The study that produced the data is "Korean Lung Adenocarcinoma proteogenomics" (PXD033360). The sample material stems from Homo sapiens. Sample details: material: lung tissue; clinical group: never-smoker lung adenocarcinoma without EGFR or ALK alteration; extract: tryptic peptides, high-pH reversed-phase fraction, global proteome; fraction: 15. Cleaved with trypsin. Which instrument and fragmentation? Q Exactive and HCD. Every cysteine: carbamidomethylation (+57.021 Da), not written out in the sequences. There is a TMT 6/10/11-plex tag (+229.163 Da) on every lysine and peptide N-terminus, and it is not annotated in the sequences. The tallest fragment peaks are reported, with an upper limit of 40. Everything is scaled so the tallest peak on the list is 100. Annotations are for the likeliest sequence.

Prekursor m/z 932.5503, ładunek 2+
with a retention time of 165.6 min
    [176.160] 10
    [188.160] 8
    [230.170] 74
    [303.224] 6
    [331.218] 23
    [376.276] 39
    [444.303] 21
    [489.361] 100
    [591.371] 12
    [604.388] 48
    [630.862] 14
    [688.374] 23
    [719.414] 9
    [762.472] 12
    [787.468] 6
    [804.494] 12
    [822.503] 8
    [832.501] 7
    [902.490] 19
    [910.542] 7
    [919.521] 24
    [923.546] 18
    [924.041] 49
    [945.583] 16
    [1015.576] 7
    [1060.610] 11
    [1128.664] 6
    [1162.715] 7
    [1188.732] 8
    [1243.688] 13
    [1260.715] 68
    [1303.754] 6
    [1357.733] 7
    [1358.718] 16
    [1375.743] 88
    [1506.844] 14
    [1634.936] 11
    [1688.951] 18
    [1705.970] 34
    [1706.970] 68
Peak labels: {"y1": 376.28, "y2": 489.36, "y3": 604.39, "y4": 719.41, "y5": 832.50, "y6": 945.58, "y7": 1060.61, "b1": 331.22, "b2": 444.30, "b3": 591.37, "b5": 804.49, "b6": 919.52, "b9": 1260.72, "b9²⁺": 630.86, "b10": 1375.74, "b10²⁺": 688.37, "b5-NH3": 787.47, "b6-NH3": 902.49, "b7-NH3": 1015.58, "b8-NH3": 1128.66, "b9-NH3": 1243.69, "b10-H2O": 1357.73, "b10-NH3": 1358.72, "a1": 303.22, "prec-H2O²⁺": 923.55, "prec-NH3²⁺": 924.04, "cleaved tag": 230.17}
Ranking: {"TLFGRDLLDDLK": "almost certain"}
Mods: only the fixed ones | Molecular formula: C79[13C]8H144N18[15N]2O24 | Theoretical neutral mass: 1863.0871 Da | Mass error: -0.6 ppm | Matched intensity: 78% | Bonds covered: 10 of 11 | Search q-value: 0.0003 | Protein's organism: Homo sapiens | Observed mass: 1863.086 Da | Residues the ladder does not order: G4-R5